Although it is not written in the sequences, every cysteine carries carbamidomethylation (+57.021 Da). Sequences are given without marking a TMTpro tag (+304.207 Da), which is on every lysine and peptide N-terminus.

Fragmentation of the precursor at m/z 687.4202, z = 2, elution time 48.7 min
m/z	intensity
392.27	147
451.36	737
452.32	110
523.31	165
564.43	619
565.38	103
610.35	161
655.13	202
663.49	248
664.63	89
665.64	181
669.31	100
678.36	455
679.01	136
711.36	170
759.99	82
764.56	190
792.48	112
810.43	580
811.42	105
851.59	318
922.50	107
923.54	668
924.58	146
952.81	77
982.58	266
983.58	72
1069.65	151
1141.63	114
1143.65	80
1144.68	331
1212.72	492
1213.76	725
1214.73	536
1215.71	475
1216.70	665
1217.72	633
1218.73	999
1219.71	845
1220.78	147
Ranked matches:
#1 SMSTVIK (60%)
#2 SMSTVLK (35%)
Measured neutral mass: 1372.826 Da
Fragment matches (first sequence):
* 392.27 = b1
* 451.36 = y1
* 452.32 = y1 M+1
* 523.31 = b2
* 564.43 = y2
* 565.38 = y2 M+1
* 610.35 = b3
* 663.49 = y3
* 664.63 = y3 M+1
* 678.36 = prec-18^2
* 711.36 = b4
* 764.56 = y4
* 792.48 = b5-18
* 810.43 = b5
* 811.42 = b5 M+1
* 851.59 = y5
* 923.54 = b6
* 924.58 = b6 M+1
* 982.58 = y6
* 983.58 = y6 M+1

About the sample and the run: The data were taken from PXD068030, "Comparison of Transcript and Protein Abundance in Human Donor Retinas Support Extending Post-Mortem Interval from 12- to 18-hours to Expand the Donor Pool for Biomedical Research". The sample was prepared from Homo sapiens. Conditions of this sample: material: retina (macular punch inferior to fovea); mixed in multiplex: post-mortem interval 12 h and 18 h, 7 donors; fraction: high pH fraction 31% acetonitrile. The sample was digested using trypsin. For these measurements the instrument was Orbitrap Eclipse and fragmentation was done by CID. Fragment masses are of low resolution, good to about 0.5 m/z.